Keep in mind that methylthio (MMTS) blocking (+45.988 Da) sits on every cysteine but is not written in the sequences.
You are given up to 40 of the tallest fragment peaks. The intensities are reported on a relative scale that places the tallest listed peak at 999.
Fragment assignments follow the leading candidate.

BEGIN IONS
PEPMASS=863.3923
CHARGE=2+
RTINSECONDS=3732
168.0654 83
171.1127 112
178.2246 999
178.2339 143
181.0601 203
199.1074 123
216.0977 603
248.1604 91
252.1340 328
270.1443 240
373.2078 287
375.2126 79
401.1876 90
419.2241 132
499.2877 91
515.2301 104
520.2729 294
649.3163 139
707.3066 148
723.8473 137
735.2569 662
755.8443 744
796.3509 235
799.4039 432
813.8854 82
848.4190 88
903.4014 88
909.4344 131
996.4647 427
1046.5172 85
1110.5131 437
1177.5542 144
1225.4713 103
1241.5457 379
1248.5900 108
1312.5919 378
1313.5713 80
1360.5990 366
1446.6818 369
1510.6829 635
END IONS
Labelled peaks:
- 248.16: y2 +TK
- 419.22: y4 +GN
- 520.27: y5 +T
- 649.32: y6 +E
- 796.35: y7 +M(+15.99)
- 909.43: y8 +I
- 996.46: y9 +S
- 1110.51: y10 +N
- 1241.55: y11 +M
- 1312.59: y12 +A
- 1510.68: y14 +PT
- 755.84: y14++
- 216.10: b2 +SQ
- 1046.52: y10-CH4SO
- 1177.55: y11-CH4SO
- 1248.59: y12-CH4SO
- 1446.68: y14-CH4SO
- 723.85: y14-CH4SO++
- 171.11: int. PT-CO
- 199.11: int. PT
- 252.13: int. PTA-H2O
- 270.14: int. PTA
- 401.19: int. PTAM
- 515.23: int. PTAMN
Ranking:
#1 SQPTAMNSIM(+15.99)ETGNTK (prob. 0.99)
PTMs: oxidation on M10
Formula: C68H116N20O28S2
Share of listed intensity explained: 62%
Bond coverage: 11 of 15
Protein's organism: Mus musculus
Order taken from the database: S1-Q2, P3-T4, G13-N14, T15-K16

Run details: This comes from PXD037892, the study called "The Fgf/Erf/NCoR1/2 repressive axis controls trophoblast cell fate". Sample origin: Mus musculus. The sample: strain: TSGFP trophoblast stem cell line; material: trophoblast stem cells; genotype: Tbl1x-3xFlag overexpression; treatment: PD0325901; dose: 3 µM; extract: anti-FLAG co-immunoprecipitation of nuclear extract, on-bead digest; method: Orbitrap Fusion Lumos. Proteolytic enzyme: trypsin. The data were collected using HCD fragmentation.